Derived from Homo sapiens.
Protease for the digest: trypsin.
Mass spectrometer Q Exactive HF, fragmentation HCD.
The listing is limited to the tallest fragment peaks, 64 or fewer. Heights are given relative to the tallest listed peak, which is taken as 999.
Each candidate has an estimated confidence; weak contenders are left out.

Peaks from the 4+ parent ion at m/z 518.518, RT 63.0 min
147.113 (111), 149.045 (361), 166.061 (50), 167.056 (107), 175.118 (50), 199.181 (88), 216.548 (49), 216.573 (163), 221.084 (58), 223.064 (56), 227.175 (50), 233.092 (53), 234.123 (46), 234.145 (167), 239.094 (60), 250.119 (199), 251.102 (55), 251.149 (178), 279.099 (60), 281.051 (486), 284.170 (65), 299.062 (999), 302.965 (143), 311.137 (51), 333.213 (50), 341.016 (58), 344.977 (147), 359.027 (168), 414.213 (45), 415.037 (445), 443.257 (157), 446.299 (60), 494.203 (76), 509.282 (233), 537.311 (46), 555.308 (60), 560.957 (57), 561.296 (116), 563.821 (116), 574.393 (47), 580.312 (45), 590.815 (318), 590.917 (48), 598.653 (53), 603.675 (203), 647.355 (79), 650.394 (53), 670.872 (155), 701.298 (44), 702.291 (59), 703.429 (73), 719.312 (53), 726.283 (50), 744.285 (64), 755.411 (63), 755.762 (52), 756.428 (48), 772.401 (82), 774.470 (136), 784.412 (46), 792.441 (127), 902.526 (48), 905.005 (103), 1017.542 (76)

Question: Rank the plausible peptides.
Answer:
- NYLHYSLYDQAEKLVSK, 0.99

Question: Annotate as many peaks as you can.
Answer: y1 (147.113) | y2 (234.145) | a2 (250.119) | y3 (333.213) | internal-YLH (414.213) | y8-NH3++ (443.257) | y4 (446.299) | y9++ (509.282) | y14+++ (560.957) | y5 (574.393) | y10++ (590.815) | y15+++ (598.653) | y11++ (647.355) | y6 (703.429) | y13++ (772.401) | y7 (774.470) | y8 (902.526)

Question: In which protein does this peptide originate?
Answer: 26S proteasome non-ATPase regulatory subunit 3 (PSMD3, O43242), residues 257 to 273.

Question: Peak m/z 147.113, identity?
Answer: At m/z 147.113 the ion is y1, which denotes the last residue (K), charge 1+.

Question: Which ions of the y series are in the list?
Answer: y1, y2, y3, y4, y5, y6, y7, y8, y9, y10, y11, y13, y14 and y15.

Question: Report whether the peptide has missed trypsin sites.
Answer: Yes; the enzyme missed 1, after K13.